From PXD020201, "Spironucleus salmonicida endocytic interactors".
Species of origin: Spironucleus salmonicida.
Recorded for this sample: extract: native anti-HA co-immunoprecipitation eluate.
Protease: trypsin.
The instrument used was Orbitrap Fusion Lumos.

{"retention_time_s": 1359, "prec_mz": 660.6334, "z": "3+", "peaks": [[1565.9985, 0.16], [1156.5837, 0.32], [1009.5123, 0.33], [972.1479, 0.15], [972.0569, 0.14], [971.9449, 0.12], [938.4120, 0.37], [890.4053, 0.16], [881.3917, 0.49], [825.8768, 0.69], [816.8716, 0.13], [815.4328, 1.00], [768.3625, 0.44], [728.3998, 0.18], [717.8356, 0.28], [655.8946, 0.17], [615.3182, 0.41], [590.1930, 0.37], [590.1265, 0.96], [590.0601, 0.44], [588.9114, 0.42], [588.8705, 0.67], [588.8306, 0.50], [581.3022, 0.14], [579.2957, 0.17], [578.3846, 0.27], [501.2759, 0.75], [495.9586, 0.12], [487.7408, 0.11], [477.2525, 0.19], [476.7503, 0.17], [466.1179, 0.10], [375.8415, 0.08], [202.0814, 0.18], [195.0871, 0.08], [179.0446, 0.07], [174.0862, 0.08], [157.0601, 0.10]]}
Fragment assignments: y4 = 501.2759; y5 +N = 615.3182; y6 +L = 728.3998; y7 +S = 815.4328; y8++ +H = 476.7503; y9 +G = 1009.5123; y10 +F = 1156.5837; y12++ +DY = 717.8356; y13++ +T = 768.3625; y14++ +D = 825.8768; b2 +NS = 202.0814; y14-H2O++ = 816.8716; y15-NH3++ = 881.3917; a2 = 174.0862; int. GH = 195.0871; y8++ isotope = 477.2525
Likeliest peptide: NSQDTDYFGHSLNPTQR (confidence 99%)
Mods: none
Calculated mass: 1978.8769 Da
Intensity explained: 50%
Bonds covered: 11 of 16
Source protein: Uncharacterized protein (SS50377_13697, V6LNY4)
Residues: 792-808
Order taken from the database: N1-S2, D6-Y7, P14-R17